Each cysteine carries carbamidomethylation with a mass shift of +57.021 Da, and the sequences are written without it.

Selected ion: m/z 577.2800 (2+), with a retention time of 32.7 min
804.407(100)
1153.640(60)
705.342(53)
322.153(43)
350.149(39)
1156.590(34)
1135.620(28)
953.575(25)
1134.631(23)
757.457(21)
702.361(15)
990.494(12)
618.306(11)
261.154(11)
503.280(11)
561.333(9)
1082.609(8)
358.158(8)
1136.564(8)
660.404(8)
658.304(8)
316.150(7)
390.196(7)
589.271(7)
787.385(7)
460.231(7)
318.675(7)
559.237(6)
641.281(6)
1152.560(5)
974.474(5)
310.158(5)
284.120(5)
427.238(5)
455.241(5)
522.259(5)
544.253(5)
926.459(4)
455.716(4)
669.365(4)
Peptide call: YWVSDLENK
Confidence: almost certain
Precursor error: +0.3 ppm
Share of listed intensity explained: 48%
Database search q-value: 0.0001
Species: Caulobacter vibrioides
Neutral mass: 1152.545 Da
Order not fixed by the main ion series: N8-K9
Fragment assignments:
261.154: y2
390.196: y3
503.280: y4
618.306: y5
705.342: y6
804.407: y7
990.494: y8
350.149: b2
787.385: y7-NH3
322.153: a2
316.150: internal SDL
358.158: internal DLE

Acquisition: The sample under study is from Caulobacter vibrioides NA1000. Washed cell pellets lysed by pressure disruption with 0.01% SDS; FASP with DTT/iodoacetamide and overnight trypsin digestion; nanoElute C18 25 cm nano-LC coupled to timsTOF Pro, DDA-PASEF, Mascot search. Conditions of this sample: strain: NA1000; material: whole cells. Proteins were proteolysed with trypsin. Recorded on timsTOF Pro.